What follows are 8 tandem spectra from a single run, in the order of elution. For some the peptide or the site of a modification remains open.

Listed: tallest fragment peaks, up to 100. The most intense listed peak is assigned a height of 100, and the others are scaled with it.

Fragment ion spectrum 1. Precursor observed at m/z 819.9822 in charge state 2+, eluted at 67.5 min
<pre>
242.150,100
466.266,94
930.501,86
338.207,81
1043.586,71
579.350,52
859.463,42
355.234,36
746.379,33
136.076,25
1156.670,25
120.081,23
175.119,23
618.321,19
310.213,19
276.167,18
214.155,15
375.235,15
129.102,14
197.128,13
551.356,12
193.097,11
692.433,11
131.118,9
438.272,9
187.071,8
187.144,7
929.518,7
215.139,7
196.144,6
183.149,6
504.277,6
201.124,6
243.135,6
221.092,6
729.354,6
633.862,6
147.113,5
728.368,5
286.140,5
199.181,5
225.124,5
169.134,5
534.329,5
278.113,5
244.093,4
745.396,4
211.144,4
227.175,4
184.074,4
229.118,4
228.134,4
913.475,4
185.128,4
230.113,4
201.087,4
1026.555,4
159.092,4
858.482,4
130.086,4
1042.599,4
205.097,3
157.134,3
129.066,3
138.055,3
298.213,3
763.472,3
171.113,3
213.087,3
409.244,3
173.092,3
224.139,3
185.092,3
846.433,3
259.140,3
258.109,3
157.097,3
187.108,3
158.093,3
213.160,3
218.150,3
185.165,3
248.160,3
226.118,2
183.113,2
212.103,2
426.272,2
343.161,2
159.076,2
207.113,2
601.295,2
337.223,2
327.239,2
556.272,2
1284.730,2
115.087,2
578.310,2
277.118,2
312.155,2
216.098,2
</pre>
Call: QILQIIALQNQ(deam)VTR - 98%
Elemental formula: C72H127N21O22 | Bond coverage: 12 of 13 | Neutral mass: 1637.950 Da
Peak assignments: 157.134 (internal IA-CO), 158.093 (y1-NH3), 175.119 (y1), 183.113 (internal VT-H2O), 185.128 (internal IA), 199.181 (internal IL-CO), 201.124 (internal VT), 214.155 (a2), 216.098 (internal NQ(deam)-CO), 224.139 (b2-H2O), 225.124 (b2-NH3), 227.175 (internal IL), 229.118 (internal Q(deam)V), 242.150 (b2), 244.093 (internal NQ(deam)), 259.140 (y2-NH3), 276.167 (y2), 298.213 (internal IIA), 327.239 (a3), 337.223 (b3-H2O), 338.207 (b3-NH3), 343.161 (internal NQ(deam)V), 355.234 (b3), 375.235 (y3), 426.272 (internal QIIA), 466.266 (b4-NH3), 504.277 (y4), 579.350 (b5-NH3), 601.295 (y5-NH3), 618.321 (y5), 633.862 (y11-H2O²⁺), 692.433 (b6-NH3), 728.368 (y6-H2O), 729.354 (y6-NH3), 746.379 (y6), 763.472 (b7-NH3), 859.463 (y7), 913.475 (y8-NH3), 930.501 (y8), 1026.555 (y9-NH3), 1043.586 (y9), 1156.670 (y10), 1284.730 (y11)

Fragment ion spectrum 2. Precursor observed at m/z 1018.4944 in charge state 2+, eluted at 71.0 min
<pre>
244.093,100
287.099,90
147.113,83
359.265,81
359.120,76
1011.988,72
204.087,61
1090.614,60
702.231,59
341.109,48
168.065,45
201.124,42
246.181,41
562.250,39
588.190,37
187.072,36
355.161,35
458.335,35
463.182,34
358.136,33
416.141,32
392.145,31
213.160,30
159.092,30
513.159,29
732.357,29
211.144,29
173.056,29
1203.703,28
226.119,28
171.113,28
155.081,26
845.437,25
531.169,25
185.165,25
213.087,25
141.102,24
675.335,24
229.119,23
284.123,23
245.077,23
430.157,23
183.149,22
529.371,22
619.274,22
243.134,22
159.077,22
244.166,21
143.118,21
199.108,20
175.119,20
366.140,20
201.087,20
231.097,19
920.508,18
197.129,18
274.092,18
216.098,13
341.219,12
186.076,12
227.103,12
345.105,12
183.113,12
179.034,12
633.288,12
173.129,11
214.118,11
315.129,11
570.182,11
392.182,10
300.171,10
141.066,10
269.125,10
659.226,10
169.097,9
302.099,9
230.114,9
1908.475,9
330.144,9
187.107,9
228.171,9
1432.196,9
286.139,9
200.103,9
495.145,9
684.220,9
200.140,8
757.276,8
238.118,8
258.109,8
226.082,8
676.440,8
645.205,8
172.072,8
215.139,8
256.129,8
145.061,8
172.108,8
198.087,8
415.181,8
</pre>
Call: (carb)-AGDADGDGMLGLDEFAVLVK - 40% / (carb)-AGDADGDGMIGIDEFAVLVK - 40% / anything else - 20%
I/L variants: identical fragment masses.
Neutral mass: 2034.974 Da
Peak assignments under the best match: 147.113 (y1), 172.072 (b2), 228.171 (y2-H2O), 244.093 (internal GDA), 246.181 (y2), 286.139 (internal GLD), 287.099 (b3), 302.099 (internal DAD), 330.144 (a4), 345.105 (internal DGDG), 358.136 (b4), 359.120 (internal GDAD), 359.265 (y3), 392.145 (internal DEF), 415.181 (internal GLDE), 458.335 (y4), 463.182 (internal DEFA), 529.371 (y5), 645.205 (b7), 676.440 (y6), 684.220 (b8-H2O), 702.231 (b8), 920.508 (y8), 1090.614 (y10), 1203.703 (y11)

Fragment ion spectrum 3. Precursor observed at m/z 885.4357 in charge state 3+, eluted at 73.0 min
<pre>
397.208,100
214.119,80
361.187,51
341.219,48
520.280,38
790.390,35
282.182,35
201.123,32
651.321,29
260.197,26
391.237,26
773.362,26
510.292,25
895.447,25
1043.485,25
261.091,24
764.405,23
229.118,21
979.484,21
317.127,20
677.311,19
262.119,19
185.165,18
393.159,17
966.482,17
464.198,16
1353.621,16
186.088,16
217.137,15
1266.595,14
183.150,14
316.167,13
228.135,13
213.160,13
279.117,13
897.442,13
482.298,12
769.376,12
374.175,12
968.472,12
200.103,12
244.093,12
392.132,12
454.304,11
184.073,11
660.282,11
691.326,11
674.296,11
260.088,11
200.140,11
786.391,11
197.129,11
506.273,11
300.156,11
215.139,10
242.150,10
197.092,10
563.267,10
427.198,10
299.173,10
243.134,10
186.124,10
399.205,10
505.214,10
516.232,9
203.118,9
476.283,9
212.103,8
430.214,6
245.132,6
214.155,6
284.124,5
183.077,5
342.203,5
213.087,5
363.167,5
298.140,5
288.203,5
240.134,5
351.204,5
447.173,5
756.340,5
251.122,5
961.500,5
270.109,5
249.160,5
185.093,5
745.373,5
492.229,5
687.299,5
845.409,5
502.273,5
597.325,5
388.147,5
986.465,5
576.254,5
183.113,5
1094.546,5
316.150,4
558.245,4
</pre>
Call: VNFMANIPALDLSGDQAMLMEMLK isolated at M+2 - 99%
Elemental formula: C115H190N28O35S4 | Bond coverage: 16 of 23 | Neutral mass: 2653.285 Da (M+2 peak)
Peak assignments: 186.124 (a2), 197.092 (b2-NH3), 214.119 (b2), 260.088 (internal SGD), 260.197 (y2), 282.182 (internal IPA), 298.140 (internal DLS-H2O), 299.173 (internal ANI), 300.156 (internal ALD), 316.150 (internal DLS), 316.167 (internal AML), 317.127 (internal MAN), 342.203 (internal LDL), 361.187 (b3), 374.175 (internal LME), 388.147 (internal SGDQ), 391.237 (y3), 392.132 (internal MEM), 393.159 (internal NFM), 397.208 (internal PALD), 430.214 (internal MANI), 464.198 (internal NFMA), 492.229 (b4), 502.273 (y4-H2O), 505.214 (internal MLME), 510.292 (internal PALDL), 520.280 (y4), 563.267 (b5), 597.325 (internal PALDLS), 651.321 (y5), 660.282 (b6-NH3), 677.311 (b6), 764.405 (y6), 773.362 (b7-NH3), 790.390 (b7), 895.447 (y7), 966.482 (y8), 1094.546 (y9), 1266.595 (y11), 1353.621 (y12)

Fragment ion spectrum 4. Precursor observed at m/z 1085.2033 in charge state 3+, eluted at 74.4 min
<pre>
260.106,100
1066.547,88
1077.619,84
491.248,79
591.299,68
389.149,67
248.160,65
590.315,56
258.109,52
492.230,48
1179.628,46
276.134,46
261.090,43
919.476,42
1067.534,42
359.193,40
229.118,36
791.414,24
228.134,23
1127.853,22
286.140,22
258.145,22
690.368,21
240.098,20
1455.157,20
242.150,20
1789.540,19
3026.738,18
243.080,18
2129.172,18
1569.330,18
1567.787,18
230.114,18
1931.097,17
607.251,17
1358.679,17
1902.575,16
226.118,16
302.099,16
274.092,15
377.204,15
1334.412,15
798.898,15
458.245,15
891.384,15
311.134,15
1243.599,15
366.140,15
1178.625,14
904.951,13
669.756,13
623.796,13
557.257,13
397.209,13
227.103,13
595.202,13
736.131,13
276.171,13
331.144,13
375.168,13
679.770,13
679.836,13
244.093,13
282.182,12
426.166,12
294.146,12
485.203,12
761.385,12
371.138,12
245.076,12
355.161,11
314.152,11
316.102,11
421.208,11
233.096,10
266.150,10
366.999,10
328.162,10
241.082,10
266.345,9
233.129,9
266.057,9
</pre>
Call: MEAQFKPLADDLQAQMEQLFQTVVDQ(deam)TK - 85% / anything else - 15%
Elemental formula: C142H225N35O48S2 | Bond coverage: 13 of 27 | Neutral mass: 3252.588 Da
Peak assignments: 233.096 (a2), 243.080 (b2-H2O), 248.160 (y2), 261.090 (b2), 282.182 (internal PLA), 302.099 (internal ADD), 328.162 (internal QAQ), 331.144 (internal AQM), 359.193 (y3-H2O), 371.138 (internal QME-H2O), 377.204 (y3), 389.149 (internal QME), 397.209 (internal PLAD), 492.230 (y4), 590.315 (y10²⁺), 591.299 (y5), 607.251 (b5), 623.796 (b11²⁺), 690.368 (y6), 791.414 (y7), 919.476 (y8), 1066.547 (y9), 1179.628 (y10), 1567.787 (y13)

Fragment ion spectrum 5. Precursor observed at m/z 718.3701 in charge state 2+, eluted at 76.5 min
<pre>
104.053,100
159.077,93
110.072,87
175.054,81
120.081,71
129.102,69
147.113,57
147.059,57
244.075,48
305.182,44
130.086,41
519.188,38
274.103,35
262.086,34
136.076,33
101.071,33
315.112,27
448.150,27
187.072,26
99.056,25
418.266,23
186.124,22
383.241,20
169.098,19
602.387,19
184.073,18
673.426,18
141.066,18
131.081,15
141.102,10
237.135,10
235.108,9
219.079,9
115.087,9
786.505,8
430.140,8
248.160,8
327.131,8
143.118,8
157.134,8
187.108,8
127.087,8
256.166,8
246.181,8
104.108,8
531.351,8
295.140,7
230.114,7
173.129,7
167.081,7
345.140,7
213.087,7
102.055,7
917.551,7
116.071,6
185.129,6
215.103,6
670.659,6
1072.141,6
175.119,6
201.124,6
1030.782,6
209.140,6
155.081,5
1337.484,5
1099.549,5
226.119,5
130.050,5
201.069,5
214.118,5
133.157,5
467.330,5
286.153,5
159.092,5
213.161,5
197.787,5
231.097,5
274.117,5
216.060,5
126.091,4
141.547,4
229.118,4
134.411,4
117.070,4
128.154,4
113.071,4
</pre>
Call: (carb)-MSADAMLAALLGTK - 90%
Elemental formula: C60H106N16O20S2 | Bond coverage: 12 of 13 | Neutral mass: 1434.726 Da
Peak assignments: 104.053 (immonium M), 129.102 (y1-H2O), 130.086 (y1-NH3), 131.081 (internal SA-CO), 141.066 (internal SA-H2O), 147.059 (a1), 147.113 (y1), 157.134 (internal LA-CO), 159.077 (internal SA), 175.054 (b1), 185.129 (internal LA), 187.072 (internal AD), 244.075 (b2-H2O), 248.160 (y2), 256.166 (internal LAA), 262.086 (b2), 274.103 (internal SAD), 305.182 (y3), 315.112 (b3-H2O), 345.140 (internal SADA), 418.266 (y4), 430.140 (b4-H2O), 448.150 (b4), 519.188 (b5), 531.351 (y5), 602.387 (y6), 673.426 (y7), 786.505 (y8), 917.551 (y9)

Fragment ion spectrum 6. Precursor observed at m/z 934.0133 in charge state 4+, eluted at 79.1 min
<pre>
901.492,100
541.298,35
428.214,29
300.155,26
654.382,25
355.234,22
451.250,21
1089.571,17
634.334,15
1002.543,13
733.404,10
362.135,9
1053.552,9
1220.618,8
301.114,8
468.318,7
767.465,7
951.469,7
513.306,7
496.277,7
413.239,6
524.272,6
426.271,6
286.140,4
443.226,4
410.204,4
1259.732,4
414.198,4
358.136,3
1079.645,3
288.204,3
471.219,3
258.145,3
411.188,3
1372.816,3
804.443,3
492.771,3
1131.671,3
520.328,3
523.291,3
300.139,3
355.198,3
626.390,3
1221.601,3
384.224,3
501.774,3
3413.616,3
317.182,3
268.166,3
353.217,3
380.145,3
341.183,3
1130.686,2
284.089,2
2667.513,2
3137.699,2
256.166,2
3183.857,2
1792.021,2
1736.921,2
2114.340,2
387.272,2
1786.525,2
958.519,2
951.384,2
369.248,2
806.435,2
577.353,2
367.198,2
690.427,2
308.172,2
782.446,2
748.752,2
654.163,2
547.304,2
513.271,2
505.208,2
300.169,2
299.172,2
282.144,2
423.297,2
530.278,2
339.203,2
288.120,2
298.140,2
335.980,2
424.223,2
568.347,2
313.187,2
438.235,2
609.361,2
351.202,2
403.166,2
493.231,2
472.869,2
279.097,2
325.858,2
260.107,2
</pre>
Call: DAIQLIIQIAAANGIGHLVIGQDGIM(ox)STPAVSC(cam)VIR isolated at M+2 - 60% / DAIQLIIQIAAAN(deam)GIGHLVIGQDGIM(ox)STPAVSC(cam)VIR isolated at M+1 - 20% / DAIQLIIQIAAANGIGH(ox)LVIGQDGIMSTPAVSC(cam)VIR isolated at M+2 - 10%
Neutral mass: 3732.024 Da (M+2 peak)
Peak assignments under the best match: 256.166 (internal IAA), 258.145 (internal AVS), 260.107 (internal C(cam)V), 268.166 (internal PAV), 282.144 (b3-H2O), 286.140 (internal DGI), 288.204 (y2), 299.172 (internal IGQ), 300.155 (b3), 301.114 (internal GQD), 308.172 (internal IGH), 313.187 (internal AIQ), 355.198 (internal PAVS), 355.234 (internal IQL), 358.136 (internal GQDG), 384.224 (internal QIAA), 387.272 (y3), 410.204 (b4-H2O), 411.188 (b4-NH3), 414.198 (internal IGQD), 426.271 (internal AIQL), 428.214 (b4), 451.250 (y8²⁺), 468.318 (internal IQLI), 492.771 (y9-H2O²⁺), 501.774 (y9²⁺), 513.306 (a5), 523.291 (b5-H2O), 524.272 (b5-NH3), 530.278 (y4-NH3), 541.298 (b5), 547.304 (y4), 626.390 (a6), 634.334 (y5), 654.382 (b6), 733.404 (y6), 767.465 (b7), 804.443 (y7), 901.492 (y8), 951.469 (y18-NH3²⁺), 1002.543 (y9), 1079.645 (b10), 1089.571 (y10)

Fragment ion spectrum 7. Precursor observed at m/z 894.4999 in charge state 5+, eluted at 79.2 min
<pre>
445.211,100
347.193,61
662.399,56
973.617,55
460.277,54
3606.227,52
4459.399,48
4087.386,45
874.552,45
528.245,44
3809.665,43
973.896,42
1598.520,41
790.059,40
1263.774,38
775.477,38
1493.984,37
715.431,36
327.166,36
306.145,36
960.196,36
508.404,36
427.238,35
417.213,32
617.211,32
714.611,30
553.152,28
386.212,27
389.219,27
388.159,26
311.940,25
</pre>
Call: ILAHNLIVVFAAYFPAEFTPEIHLSVDKFLQQVALALAEK isolated at M+2 - 60% / anything else - 40%
Neutral mass: 4467.463 Da (M+2 peak)
Peak assignments: 306.145 (internal AAY), 347.193 (y3), 389.219 (internal FLQ), 445.211 (internal FPAE), 460.277 (y4), 662.399 (b6), 715.431 (y7), 775.477 (b7), 874.552 (b8), 973.617 (b9)

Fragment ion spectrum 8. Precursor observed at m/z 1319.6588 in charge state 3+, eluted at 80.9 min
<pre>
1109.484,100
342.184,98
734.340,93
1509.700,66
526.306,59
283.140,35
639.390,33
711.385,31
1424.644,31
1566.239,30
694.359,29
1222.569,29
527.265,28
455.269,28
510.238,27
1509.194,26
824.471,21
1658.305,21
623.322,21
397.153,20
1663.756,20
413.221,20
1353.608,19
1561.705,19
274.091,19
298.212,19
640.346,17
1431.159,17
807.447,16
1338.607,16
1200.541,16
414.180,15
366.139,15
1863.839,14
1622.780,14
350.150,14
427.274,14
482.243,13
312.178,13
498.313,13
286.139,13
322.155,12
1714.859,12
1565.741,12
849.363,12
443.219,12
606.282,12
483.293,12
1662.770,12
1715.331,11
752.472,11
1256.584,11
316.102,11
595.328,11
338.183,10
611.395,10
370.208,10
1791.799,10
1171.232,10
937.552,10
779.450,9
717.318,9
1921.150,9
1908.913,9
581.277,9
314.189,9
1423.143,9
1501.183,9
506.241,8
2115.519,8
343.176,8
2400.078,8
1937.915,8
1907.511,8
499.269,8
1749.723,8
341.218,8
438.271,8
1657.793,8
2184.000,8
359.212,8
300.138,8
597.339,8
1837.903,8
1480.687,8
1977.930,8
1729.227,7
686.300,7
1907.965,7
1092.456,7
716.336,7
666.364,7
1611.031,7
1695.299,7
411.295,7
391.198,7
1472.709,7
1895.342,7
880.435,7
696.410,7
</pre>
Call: NAPMLLALLGVWYINFFQAETHAMLPYDQYMHR isolated at M+3 - 95%
Elemental formula: C185H269N45O46S3 | Bond coverage: 21 of 32 | Neutral mass: 3955.955 Da (M+3 peak)
Peak assignments: 283.140 (b3), 298.212 (internal LLA), 300.138 (internal APM), 312.178 (y2), 322.155 (internal WY-CO), 342.184 (internal PML), 343.176 (internal GVW), 350.150 (internal WY), 391.198 (internal YIN), 397.153 (b4-NH3), 411.295 (internal LLAL), 413.221 (internal APML), 414.180 (b4), 443.219 (y3), 455.269 (internal PMLL), 499.269 (a5), 506.241 (internal GVWY), 510.238 (b5-NH3), 526.306 (internal PMLLA), 527.265 (b5), 606.282 (y4), 623.322 (b6-NH3), 639.390 (internal PMLLAL), 640.346 (b6), 694.359 (b7-NH3), 711.385 (b7), 717.318 (y5-NH3), 734.340 (y5), 807.447 (b8-NH3), 824.471 (b8), 849.363 (y6), 937.552 (b9), 1092.456 (y8-NH3), 1109.484 (y8), 1222.569 (y9), 1256.584 (y20²⁺), 1353.608 (y10), 1424.644 (y11), 1431.159 (y22²⁺), 1480.687 (y23²⁺), 1509.194 (y24²⁺), 1509.700 (y24²⁺ isotope), 1561.705 (y12), 1565.741 (y25²⁺), 1566.239 (y25²⁺ isotope), 1657.793 (y27²⁺), 1658.305 (y27²⁺ isotope), 1791.799 (y14)

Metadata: The study examines how the fish pathogen Vibrio anguillarum adapts its proteome to conditions mimicking vibriosis: growth phase, oxidative stress, iron limitation and exposure to salmon serum (complement). Cell pellets and secretomes were profiled by label-free proteomics. Cultures in LB with 2% salt (LBs20) at 25°C harvested at several OD600 values or grown in M9va with salmon serum; pellet and secretome separated, bead homogenization, TCA precipitation, trypsin digestion, nanoLC-MS/MS on Ultimate 3000 with Q Exactive. Sample conditions: organism: Vibrio anguillarum. For digestion, trypsin was used. The peptide ions were fragmented by HCD; the mass spectrometer was Q Exactive.